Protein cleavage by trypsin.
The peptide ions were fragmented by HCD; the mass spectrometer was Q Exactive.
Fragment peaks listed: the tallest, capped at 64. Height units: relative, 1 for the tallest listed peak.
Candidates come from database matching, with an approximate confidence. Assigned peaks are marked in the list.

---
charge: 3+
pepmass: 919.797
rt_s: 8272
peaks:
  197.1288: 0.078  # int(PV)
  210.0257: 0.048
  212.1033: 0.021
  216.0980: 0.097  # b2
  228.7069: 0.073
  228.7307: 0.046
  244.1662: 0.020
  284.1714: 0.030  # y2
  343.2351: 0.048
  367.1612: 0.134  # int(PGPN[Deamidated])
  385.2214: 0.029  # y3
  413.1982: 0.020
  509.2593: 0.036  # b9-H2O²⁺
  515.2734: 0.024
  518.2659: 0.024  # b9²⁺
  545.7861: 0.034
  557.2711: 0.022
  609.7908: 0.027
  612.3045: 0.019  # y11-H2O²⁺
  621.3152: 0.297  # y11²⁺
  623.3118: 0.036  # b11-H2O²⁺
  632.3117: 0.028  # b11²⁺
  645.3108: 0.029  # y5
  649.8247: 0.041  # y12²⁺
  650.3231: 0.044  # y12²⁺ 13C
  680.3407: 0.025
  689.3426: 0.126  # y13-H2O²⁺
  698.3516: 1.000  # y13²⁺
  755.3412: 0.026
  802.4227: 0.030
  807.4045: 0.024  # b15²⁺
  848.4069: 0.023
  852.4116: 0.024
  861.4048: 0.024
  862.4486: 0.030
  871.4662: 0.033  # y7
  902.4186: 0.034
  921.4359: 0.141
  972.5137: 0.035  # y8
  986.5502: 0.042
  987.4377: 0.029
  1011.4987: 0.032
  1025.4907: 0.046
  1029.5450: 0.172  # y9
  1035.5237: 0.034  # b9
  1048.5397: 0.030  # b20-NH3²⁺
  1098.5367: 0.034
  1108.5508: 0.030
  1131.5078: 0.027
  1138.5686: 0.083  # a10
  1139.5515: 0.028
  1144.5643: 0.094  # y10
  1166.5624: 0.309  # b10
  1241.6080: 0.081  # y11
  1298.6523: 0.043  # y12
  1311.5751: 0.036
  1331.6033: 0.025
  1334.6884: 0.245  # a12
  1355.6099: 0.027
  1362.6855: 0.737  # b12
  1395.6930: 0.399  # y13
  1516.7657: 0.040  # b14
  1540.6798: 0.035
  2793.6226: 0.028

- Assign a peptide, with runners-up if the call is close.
  SQVSIRYNSMPVPGPN[Deamidated]GTILMETHK, 99%

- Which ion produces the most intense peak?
  It is y13²⁺ at m/z 698.3516: the last 13 residues (PGPNGTILMETHK), charge 2+.

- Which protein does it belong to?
  High affinity copper uptake protein 1 (Slc31a1, Q8K211), residues 103 to 127.

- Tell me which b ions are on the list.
  b2, b9, b10, b11, b12, b14 and b15.